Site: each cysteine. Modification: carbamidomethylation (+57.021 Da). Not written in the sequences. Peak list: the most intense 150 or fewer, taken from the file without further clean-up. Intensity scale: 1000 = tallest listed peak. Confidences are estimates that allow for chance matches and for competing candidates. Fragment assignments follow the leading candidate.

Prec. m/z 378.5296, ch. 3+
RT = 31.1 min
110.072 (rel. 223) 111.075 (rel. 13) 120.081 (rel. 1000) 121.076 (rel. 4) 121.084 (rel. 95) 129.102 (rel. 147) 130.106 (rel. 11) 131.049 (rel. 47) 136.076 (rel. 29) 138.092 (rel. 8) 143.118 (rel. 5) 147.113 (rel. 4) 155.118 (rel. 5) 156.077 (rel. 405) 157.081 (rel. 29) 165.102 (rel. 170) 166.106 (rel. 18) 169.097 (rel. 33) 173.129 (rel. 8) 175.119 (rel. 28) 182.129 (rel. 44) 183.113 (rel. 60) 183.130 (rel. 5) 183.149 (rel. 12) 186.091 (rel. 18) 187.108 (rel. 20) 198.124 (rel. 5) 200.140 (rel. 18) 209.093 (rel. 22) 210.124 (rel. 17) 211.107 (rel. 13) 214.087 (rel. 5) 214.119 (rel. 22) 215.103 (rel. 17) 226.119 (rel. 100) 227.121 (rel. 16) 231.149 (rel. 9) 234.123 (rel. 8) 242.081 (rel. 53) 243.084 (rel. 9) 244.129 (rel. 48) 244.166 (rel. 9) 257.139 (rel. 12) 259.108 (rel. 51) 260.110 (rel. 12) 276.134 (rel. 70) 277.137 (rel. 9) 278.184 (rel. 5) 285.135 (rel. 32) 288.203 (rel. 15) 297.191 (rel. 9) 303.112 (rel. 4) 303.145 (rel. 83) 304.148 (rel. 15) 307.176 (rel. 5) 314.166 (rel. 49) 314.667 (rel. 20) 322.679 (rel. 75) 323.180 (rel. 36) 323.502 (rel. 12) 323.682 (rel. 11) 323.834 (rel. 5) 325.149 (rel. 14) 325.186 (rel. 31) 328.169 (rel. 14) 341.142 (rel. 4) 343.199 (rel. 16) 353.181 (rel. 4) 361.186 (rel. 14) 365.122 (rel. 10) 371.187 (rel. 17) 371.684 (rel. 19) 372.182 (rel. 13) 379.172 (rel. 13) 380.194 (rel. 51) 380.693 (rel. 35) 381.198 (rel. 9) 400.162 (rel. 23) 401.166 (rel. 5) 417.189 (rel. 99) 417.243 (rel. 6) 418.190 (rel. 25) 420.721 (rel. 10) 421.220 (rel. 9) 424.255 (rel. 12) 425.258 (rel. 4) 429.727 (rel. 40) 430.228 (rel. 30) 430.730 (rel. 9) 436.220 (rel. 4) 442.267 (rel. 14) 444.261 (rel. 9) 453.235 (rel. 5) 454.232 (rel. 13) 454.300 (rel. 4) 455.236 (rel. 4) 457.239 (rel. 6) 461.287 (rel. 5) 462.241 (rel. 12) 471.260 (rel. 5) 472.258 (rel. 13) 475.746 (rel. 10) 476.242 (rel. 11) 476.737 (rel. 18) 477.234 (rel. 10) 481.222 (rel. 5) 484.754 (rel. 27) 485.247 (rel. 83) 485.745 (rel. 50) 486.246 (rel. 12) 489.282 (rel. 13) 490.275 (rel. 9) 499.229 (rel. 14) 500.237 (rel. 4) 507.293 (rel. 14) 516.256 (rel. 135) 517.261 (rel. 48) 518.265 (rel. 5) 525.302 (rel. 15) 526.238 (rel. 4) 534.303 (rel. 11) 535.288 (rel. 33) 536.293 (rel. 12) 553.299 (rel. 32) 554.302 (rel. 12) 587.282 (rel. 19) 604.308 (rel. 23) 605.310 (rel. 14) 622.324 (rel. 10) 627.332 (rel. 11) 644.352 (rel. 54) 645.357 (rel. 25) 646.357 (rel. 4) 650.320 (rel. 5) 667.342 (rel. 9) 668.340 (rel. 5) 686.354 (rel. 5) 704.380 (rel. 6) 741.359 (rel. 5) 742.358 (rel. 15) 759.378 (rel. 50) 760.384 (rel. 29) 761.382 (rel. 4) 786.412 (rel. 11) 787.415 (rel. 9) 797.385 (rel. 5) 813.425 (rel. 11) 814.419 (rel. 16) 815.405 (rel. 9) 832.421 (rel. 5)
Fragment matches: 156.077 y_1 +H, 303.145 y_2 +F, 417.189 y_3 +N, 516.256 y_4 +V, 644.352 y_5 +K, 322.679 y_5++, 759.378 y_6 +D, 380.194 y_6++, 429.727 y_7++ +V, 276.134 b_2 +FQ, 285.135 y_2-H2O, 400.162 y_3-NH3, 499.229 y_4-NH3, 314.166 y_5-NH3++, 742.358 y_6-NH3, 371.187 y_6-H2O++, 371.684 y_6-NH3++, 420.721 y_7-H2O++, 484.754 y_8-H2O++, 485.247 y_8-NH3++, 259.108 b_2-NH3, 813.425 b_7-H2O, 187.108 int. VD-CO, 214.119 int. VN, 215.103 int. VD, 244.129 int. DK, 343.199 int. VDK, 361.186 int. VNF, 442.267 int. VDKV, 457.239 int. DKVN, 471.260 int. QVDK, 489.282 int. KVNF, 110.072 imm(H), 120.081 imm(F), 111.075 imm(H) isotope, 121.084 imm(F) isotope, 157.081 y_1 isotope, 260.110 b_2-NH3 isotope, 277.137 b_2 isotope, 304.148 y_2 isotope, 314.667 y_5-NH3++ isotope, 323.180 y_5++ isotope, 323.682 y_5++ 2nd isotope, 372.182 y_6-NH3++ isotope, 380.693 y_6++ isotope, 381.198 y_6++ 2nd isotope, 401.166 y_3-NH3 isotope, 418.190 y_3 isotope, 421.220 y_7-H2O++ isotope, 430.228 y_7++ isotope, 430.730 y_7++ 2nd isotope, 485.745 y_8-NH3++ isotope, 486.246 y_8-NH3++ 2nd isotope, 517.261 y_4 isotope, 518.265 y_4 2nd isotope, 645.357 y_5 isotope, 646.357 y_5 2nd isotope, 760.384 y_6 isotope, 761.382 y_6 2nd isotope
Putative IDs:
  FQVDKVNFH (prob. 0.99)
Modifications: none | Precursor error: +0.4 ppm | Observed mass: 1132.567 Da

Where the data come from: In terms of species, the sample is from Homo sapiens. Fragment ions were generated by HCD.